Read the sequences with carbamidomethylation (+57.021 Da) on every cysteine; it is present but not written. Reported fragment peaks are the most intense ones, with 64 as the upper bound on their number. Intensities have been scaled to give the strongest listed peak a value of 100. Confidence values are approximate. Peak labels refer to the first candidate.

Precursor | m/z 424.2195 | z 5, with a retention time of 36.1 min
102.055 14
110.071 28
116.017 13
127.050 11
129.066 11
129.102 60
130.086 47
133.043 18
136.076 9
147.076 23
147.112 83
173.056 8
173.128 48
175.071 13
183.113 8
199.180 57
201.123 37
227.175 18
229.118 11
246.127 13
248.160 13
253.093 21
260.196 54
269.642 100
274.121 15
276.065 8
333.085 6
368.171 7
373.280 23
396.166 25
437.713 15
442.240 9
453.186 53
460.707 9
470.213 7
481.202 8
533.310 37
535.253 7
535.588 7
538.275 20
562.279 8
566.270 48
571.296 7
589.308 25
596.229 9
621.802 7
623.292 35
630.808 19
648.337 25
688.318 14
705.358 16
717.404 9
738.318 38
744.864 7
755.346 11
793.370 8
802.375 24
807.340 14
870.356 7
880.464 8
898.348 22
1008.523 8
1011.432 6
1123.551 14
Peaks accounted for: 147.112 (y1 +K), 248.160 (y2 +T), 442.240 (y4 +GH), 589.308 (y5 +F), 717.404 (y6 +K), 880.464 (y7 +Y), 1008.523 (y8 +Q), 1123.551 (y9 +N[+0.9840]), 562.279 (y9(2+)), 630.808 (y10(2+) +H), 688.318 (y11(2+) +D), 744.864 (y12(2+) +I), 802.375 (y13(2+) +D), 535.253 (y13(3+)), 227.175 (b2 +LL), 129.102 (y1-18), 130.086 (y1-17), 571.296 (y5-18), 621.802 (y10-18(2+)), 793.370 (y13-18(2+)), 199.180 (a2), 481.202 (DIDH internal), 110.071 (immonium H), 136.076 (immonium Y), 535.588 (y13(3+) isotope)
Ranked matches:
1) LLSSLDIDHN[+0.9840]QYKFGHTK	90%
2) LLSSLDIDHNQ[+0.9840]YKFGHTK	5%
Modified residues: deamidation on N10 | Elemental formula: C95H145N25O30 | Calculated monoisotopic mass: 2116.0589 Da | Cleavages seen: 13 of 17 | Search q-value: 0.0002 | Neutral mass: 2116.061 Da

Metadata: The sample was prepared from Homo sapiens. The digestion used trypsin. The instrument in this experiment was Q Exactive; ions were fragmented by HCD.